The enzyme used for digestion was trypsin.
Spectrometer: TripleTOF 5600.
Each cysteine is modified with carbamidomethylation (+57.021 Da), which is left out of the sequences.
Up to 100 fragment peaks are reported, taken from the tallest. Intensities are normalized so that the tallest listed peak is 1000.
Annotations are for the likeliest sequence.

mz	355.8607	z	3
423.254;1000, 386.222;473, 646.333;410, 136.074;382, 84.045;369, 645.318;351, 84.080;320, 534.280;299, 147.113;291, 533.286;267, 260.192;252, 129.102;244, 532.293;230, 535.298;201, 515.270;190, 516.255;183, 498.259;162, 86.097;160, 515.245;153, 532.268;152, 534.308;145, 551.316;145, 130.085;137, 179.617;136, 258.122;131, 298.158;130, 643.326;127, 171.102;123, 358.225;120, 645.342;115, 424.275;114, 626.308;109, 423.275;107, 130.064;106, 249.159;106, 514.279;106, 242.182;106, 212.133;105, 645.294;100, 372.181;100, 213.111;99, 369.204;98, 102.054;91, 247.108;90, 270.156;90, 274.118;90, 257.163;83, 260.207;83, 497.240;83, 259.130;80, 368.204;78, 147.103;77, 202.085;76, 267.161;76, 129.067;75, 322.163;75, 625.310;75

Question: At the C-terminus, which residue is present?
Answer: That is lysine (K).

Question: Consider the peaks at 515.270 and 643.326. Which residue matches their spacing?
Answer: A residue mass of 128.059, that of glutamine (Q), matches the observed gap of 128.056.

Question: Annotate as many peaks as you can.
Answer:
- y_1, 147.113
- y_2, 260.192
- y_3, 423.254
- y_3++, 212.133
- y_4, 551.316
- b_3, 386.222
- b_4, 515.270
- b_5, 643.326
- b_5++, 322.163
- y_1-H2O, 129.102
- y_1-NH3, 130.085
- b_2-NH3, 298.158
- b_3-H2O, 368.204
- b_5-H2O, 625.310
- a_3, 358.225
- parent++, 533.286
- immonium E-H2O, 84.045
- immonium K-NH3, 84.080
- immonium L/I, 86.097
- immonium E, 102.054
- immonium Y, 136.074

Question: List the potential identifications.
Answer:
1. KWAEQYLK - confident

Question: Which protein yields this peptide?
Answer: Endoplasmic reticulum resident protein 29 (ERP29, P30040), residues 197 to 204.